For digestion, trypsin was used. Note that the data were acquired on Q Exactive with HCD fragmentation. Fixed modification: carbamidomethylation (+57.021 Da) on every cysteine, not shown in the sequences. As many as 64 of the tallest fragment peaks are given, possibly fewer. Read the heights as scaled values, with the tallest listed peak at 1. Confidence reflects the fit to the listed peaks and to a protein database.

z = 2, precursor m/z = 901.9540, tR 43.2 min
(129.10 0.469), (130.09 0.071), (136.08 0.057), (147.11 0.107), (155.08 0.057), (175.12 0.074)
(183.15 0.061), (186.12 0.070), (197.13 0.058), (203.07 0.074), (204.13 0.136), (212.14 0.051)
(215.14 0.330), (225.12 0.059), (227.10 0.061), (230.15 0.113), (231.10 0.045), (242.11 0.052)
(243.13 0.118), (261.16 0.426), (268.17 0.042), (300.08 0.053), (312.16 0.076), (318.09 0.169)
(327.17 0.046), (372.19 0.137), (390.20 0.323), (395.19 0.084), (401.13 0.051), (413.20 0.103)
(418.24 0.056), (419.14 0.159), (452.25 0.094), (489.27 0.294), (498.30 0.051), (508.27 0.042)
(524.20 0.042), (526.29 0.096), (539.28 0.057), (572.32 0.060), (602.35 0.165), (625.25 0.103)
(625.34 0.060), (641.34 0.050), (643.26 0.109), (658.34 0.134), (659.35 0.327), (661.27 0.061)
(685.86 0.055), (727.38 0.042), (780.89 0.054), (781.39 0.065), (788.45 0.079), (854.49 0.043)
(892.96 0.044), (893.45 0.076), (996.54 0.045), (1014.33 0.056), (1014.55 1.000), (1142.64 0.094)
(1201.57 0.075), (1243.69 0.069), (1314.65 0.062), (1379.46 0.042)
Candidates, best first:
1. ELSDDTKPESVIVEGGK (0.99)
Modified residues: none
Chemical formula: C76H127N19O31
Theoretical neutral mass: 1801.8945 Da
Precursor error: -0.6 ppm
Share of listed intensity explained: 74%
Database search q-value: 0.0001
Residues whose order the peaks leave open: E1-L2, S3-D5, P8-E9, S10-V11
Labelled peaks: [(129.10, "y1-H2O"), (130.09, "y1-NH3"), (147.11, "y1"), (186.12, "y2-H2O"), (203.07, "int(SD)"), (204.13, "y2"), (212.14, "int(TK-H2O)"), (215.14, "a2"), (225.12, "b2-H2O"), (227.10, "int(PE)"), (230.15, "int(TK)"), (243.13, "b2"), (261.16, "y3"), (300.08, "int(SDD-H2O)"), (312.16, "b3-H2O"), (318.09, "int(SDD)"), (372.19, "y4-H2O"), (390.20, "y4"), (413.20, "int(PESV)"), (419.14, "int(SDDT)"), (489.27, "y5"), (526.29, "int(PESVI)"), (602.35, "y6"), (643.26, "b6-H2O"), (661.27, "b6"), (780.89, "y15(2+)"), (781.39, "y15(2+)+i"), (788.45, "y8"), (892.96, "prec-H2O(2+)"), (893.45, "prec-NH3(2+)"), (996.54, "y10-H2O"), (1014.55, "y10"), (1142.64, "y11"), (1201.57, "b11"), (1243.69, "y12"), (1314.65, "b12")]